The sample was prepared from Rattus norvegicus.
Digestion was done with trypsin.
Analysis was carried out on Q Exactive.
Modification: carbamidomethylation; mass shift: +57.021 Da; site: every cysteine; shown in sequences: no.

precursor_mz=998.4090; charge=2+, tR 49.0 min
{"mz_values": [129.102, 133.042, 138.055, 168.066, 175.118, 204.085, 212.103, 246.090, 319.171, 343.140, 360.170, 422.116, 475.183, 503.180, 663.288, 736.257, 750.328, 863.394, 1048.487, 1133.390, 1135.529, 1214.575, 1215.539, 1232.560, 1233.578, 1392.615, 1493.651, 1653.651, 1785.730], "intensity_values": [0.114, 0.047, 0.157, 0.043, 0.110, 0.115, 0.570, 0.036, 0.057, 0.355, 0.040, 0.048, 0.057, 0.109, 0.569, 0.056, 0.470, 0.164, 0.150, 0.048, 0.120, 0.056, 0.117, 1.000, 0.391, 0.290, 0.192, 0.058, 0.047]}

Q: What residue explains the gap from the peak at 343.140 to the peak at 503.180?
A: The spacing of 160.040 matches cysteine (C) with carbamidomethylation, whose residue mass is 160.031.

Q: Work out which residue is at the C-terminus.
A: Arginine, symbol R.

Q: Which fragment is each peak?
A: 133.042 (imm(C(cam))), 175.118 (y1), 212.103 (b2), 246.090 (internal NM), 319.171 (y3), 343.140 (b3), 422.116 (internal CTC), 475.183 (a4), 503.180 (b4), 663.288 (y6), 750.328 (y7), 863.394 (y8), 1048.487 (y10), 1135.529 (y11), 1214.575 (y12-18), 1215.539 (y12-17), 1232.560 (y12), 1392.615 (y13), 1493.651 (y14), 1653.651 (y15)

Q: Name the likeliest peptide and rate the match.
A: PNMCTCPSGQISPSCGSR - 99%

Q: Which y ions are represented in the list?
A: y1, y3, y6, y7, y8, y10, y11, y12, y13, y14 and y15.

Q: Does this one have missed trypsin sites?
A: No missed sites.